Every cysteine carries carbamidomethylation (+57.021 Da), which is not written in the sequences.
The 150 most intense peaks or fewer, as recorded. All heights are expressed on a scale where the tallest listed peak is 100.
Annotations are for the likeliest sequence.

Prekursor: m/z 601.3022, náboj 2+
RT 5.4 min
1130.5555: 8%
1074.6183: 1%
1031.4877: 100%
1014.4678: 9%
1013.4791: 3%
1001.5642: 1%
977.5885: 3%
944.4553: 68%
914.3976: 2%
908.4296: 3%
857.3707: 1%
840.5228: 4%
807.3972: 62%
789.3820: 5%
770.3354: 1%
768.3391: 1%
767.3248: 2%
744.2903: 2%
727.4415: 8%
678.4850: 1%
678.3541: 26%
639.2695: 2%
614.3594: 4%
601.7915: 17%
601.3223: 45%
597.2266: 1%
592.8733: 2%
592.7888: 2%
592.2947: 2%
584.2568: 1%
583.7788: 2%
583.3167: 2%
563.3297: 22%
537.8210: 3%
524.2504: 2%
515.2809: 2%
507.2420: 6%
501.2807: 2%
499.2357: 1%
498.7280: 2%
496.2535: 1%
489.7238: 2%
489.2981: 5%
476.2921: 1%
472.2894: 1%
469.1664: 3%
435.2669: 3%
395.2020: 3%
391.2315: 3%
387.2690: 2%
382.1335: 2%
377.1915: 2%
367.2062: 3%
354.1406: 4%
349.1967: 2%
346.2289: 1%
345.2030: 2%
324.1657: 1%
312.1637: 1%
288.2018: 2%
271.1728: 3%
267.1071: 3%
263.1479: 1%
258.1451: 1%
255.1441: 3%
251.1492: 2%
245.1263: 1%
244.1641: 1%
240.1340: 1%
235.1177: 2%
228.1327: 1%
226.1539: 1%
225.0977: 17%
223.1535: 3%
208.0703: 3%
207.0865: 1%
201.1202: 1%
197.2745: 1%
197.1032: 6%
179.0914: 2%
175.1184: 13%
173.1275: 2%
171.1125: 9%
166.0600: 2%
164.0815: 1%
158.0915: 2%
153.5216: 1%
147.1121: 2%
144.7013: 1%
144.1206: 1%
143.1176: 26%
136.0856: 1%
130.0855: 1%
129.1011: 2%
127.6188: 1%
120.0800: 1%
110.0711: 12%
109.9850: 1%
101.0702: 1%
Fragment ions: 101.0702 imm Q | 110.0711 imm H | 120.0800 imm F | 143.1176 a2 | 144.1206 a2 13C | 158.0915 y1-NH3 | 171.1125 b2 | 175.1184 y1 | 197.1032 SH-CO internal | 207.0865 SH-H2O internal | 225.0977 SH internal | 240.1340 b3-H2O | 258.1451 b3 | 267.1071 HE internal | 271.1728 y2-NH3 | 288.2018 y2 | 324.1657 VSH internal | 354.1406 SHE internal | 367.2062 a4 | 377.1915 b4-H2O | 382.1335 HED internal | 395.2020 b4 | 435.2669 y3 | 469.1664 SHED internal | 496.2535 a5 | 507.2420 y8-H2O²⁺ | 524.2504 b5 | 563.3297 y4 | 592.2947 precursor-H2O²⁺ | 592.7888 precursor-NH3²⁺ | 639.2695 b6 | 678.3541 y5 | 767.3248 b7 | 789.3820 y6-H2O | 807.3972 y6 | 914.3976 b8 | 944.4553 y7 | 1013.4791 y8-H2O | 1014.4678 y8-NH3 | 1031.4877 y8 | 1130.5555 y9
Peptide candidates:
#1 AVSHEDQFLR, probability 99%
PTMs: none
Matched intensity: 73%
Cleavages seen: 9 of 9
Order not fixed by the main ion series: none

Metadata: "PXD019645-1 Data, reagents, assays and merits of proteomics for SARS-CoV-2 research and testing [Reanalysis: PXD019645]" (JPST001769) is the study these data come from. Protease: trypsin. MS instrument: Orbitrap Fusion Lumos.